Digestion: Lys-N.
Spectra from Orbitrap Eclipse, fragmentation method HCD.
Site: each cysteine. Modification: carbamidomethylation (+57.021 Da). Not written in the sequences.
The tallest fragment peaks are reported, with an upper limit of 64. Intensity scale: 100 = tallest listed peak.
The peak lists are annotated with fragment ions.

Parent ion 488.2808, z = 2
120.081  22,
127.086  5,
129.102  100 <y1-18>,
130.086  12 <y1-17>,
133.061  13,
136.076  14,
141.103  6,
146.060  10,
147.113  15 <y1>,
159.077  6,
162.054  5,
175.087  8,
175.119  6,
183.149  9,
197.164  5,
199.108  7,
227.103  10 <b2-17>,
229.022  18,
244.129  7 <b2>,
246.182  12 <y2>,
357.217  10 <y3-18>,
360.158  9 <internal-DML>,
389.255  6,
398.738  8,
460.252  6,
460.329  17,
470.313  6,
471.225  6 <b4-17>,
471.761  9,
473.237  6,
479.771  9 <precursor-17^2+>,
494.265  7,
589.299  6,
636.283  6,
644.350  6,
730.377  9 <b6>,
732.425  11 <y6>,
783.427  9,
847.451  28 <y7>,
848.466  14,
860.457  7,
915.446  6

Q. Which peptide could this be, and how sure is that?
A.
1. KDMLLEVK (confidence 98%)

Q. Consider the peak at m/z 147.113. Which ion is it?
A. mz=147.113; ion=y1; description=the last residue (K), charge 1+

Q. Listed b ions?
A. b2 and b6.